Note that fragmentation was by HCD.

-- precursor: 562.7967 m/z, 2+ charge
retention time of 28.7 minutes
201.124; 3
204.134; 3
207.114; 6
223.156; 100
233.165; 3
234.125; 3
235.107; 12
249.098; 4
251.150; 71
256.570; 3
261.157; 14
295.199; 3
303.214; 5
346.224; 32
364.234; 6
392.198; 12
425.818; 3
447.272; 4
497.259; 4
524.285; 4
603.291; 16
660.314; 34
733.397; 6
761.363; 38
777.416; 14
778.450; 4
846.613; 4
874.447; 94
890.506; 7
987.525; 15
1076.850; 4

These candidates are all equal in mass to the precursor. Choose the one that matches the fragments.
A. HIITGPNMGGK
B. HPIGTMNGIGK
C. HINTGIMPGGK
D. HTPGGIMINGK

A
A count of matched b and y ions gives 11 for A, 2 for B, 5 for C and 2 for D.

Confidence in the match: high, 99%
Annotated peaks: y2 = 204.134, y3 = 261.157, y4 = 392.198, y6 = 603.291, y7 = 660.314, y8 = 761.363, y9 = 874.447, y10 = 987.525, b2 = 251.150, b3 = 364.234, b7 = 733.397, b3-H2O = 346.224, b4-H2O = 447.272, a2 = 223.156